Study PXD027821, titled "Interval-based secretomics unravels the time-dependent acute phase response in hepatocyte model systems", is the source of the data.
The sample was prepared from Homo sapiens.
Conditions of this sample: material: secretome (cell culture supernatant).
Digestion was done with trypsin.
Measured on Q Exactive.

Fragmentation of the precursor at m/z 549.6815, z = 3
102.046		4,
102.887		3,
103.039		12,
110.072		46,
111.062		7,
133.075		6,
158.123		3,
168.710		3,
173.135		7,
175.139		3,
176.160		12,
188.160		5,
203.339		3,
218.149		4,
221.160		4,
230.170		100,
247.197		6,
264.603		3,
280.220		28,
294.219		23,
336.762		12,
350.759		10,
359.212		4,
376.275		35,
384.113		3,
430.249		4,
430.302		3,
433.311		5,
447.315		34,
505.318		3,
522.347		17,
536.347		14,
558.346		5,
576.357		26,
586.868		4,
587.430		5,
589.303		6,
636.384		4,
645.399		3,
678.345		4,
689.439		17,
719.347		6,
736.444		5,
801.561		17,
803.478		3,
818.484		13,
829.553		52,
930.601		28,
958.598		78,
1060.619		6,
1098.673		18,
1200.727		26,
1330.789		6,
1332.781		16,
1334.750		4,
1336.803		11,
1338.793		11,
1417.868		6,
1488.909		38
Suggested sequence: (+229.16)-K(+229.16)LEEIEAK(+229.16) (99%)
Elemental formula: C66[13C]12H134N13[15N]3O21
Mass error: +0.2 ppm
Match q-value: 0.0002
From protein: Ankyrin repeat domain-containing protein 17 (ANKRD17, O75179)
Organism: Homo sapiens
Measured neutral mass: 1646.023 Da
Residues the ladder does not order: none
Peak labels: 376.275 -> y1, 447.315 -> y2, 576.357 -> y3, 689.439 -> y4, 818.484 -> y5, 1060.619 -> y7, 587.430 -> b1, 294.219 -> b1(2+), 350.759 -> b2(2+), 829.553 -> b3, 958.598 -> b4, 536.347 -> b5(2+), 1200.727 -> b6, 636.384 -> b7(2+), 558.346 -> y3-H2O, 801.561 -> a3, 930.601 -> a4, 230.170 -> intact tag